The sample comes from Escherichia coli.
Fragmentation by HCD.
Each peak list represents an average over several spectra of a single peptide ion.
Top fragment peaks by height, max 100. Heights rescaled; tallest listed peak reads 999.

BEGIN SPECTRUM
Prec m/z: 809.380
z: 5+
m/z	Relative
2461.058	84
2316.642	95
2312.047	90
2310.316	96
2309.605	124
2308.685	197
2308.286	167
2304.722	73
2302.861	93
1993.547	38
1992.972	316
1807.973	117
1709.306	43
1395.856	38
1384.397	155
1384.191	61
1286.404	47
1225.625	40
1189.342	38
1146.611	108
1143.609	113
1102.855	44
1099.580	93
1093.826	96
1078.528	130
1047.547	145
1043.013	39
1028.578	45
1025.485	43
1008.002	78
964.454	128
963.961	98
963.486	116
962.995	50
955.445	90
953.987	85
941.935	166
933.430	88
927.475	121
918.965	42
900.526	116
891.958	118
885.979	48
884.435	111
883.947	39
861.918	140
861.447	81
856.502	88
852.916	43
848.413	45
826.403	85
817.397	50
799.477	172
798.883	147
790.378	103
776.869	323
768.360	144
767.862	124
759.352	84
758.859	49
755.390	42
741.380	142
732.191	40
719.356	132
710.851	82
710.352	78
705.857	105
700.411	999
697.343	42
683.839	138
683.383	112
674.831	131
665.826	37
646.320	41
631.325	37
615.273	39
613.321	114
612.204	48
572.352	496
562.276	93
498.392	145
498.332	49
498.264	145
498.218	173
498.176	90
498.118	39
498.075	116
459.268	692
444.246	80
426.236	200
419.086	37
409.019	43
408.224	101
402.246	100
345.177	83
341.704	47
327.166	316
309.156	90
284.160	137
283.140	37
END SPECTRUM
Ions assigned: 402.246 -> y3; 459.268 -> y4; 572.352 -> y5; 700.411 -> y6; 799.477 -> y7; 900.526 -> y8; 1028.578 -> y9; 1143.609 -> y10; 683.383 -> y6-NH3; 710.352 -> b8-H3PO4
Peptide candidates:
1. T(+79.97)PTTVNGGTVHFKGEVVNAAC(+57.02)AVDAGS(+79.97)VDQTVQLGQVR: 70%
2. T(+79.97)PTTVNGGT(+79.97)VHFKGEVVNAAC(+57.02)AVDAGSVDQTVQLGQVR: 15%
3. something unlisted: 15%
Positional isomers that this scan does not fully resolve.